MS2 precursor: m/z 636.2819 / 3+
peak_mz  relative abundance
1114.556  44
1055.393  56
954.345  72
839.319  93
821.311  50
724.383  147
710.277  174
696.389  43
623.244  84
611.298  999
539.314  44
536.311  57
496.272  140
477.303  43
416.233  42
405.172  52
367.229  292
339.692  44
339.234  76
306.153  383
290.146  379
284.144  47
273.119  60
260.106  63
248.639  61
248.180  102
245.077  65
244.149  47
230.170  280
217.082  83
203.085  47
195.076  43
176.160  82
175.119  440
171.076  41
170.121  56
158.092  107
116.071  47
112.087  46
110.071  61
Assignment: [TMT6plex]-HEDLQTDESSMDDR
Estimated confidence: very strong
Modified residues: a TMT 6/10/11-plex tag on the N-terminus
Chemical formula: C72[13C]4H120N21[15N]O33S
Calculated monoisotopic mass: 1905.8213 Da
Explained intensity: 83%
Bonds covered: 12 of 13
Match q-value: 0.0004
Protein's organism: Homo sapiens
Neutral mass: 1905.824 Da
Fragment matches: 110.071 Imm-H, 112.087 Imm-R-NH3, 158.092 y1-NH3, 175.119 y1, 217.082 internal TD, 230.170 tag ion, 245.077 internal ED, 248.639 b2++, 273.119 y2-NH3, 290.146 y2, 306.153 b3++, 339.234 a1, 367.229 b1, 405.172 y3, 496.272 b2, 611.298 b3, 623.244 y5, 696.389 a4, 710.277 y6, 724.383 b4, 821.311 y7-H2O, 839.319 y7, 954.345 y8, 1055.393 y9

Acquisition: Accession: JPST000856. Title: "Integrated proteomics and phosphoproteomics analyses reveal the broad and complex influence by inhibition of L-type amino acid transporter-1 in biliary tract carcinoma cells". Sample source (organism): Homo sapiens. Experimental condition: strain: KKU-100; material: biliary tract cancer cells; extract: whole proteome. The enzyme used for digestion was trypsin. The instrument was Q Exactive.